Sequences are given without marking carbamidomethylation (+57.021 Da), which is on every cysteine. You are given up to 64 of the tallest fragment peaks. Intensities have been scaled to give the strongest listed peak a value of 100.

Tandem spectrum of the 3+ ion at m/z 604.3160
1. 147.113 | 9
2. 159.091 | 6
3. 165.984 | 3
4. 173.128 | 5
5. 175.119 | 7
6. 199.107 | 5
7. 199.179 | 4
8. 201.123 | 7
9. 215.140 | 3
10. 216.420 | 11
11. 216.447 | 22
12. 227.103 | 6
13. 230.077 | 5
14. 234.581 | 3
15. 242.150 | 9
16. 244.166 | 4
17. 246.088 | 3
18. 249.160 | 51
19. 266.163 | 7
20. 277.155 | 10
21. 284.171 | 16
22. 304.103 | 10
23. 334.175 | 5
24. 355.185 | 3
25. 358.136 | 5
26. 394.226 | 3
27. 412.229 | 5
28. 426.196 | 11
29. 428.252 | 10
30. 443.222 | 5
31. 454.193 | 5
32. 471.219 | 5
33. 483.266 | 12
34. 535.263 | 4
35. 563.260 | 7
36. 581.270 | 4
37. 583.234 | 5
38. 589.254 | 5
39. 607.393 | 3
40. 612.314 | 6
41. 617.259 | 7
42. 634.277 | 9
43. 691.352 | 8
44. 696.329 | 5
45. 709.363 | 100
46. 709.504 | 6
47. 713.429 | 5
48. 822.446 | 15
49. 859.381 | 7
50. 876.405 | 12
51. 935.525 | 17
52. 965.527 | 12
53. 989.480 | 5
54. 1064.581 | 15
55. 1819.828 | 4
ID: IYGADNIELLPEAQHK (confidence 0.99)
Modifications: none | Monoisotopic mass: 1809.9261 Da | Mass error: +0.0 ppm | Matched intensity: 67% | Bonds covered: 12 of 15 | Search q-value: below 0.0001 | Species: Bos taurus | Observed mass: 1809.926 Da
What each peak is: 147.113 [y1+], 199.107 [internal-PE-CO], 227.103 [internal-PE], 230.077 [internal-DN], 249.160 [a2+], 266.163 [y2-H2O+], 277.155 [b2+], 284.171 [y2+], 334.175 [b3+], 355.185 [y6++], 358.136 [internal-GADN], 412.229 [y3+], 426.196 [internal-PEAQ], 483.266 [y4+], 563.260 [internal-PEAQH], 612.314 [y5+], 617.259 [b6-NH3+], 634.277 [b6+], 691.352 [y6-H2O+], 709.363 [y6+], 822.446 [y7+], 859.381 [b8-NH3+], 876.405 [b8+], 935.525 [y8+], 989.480 [b9+], 1064.581 [y9+]

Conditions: Source species: Bos taurus. Proteolytic enzyme: trypsin. Fragment spectra were generated by HCD and measured on Q Exactive HF.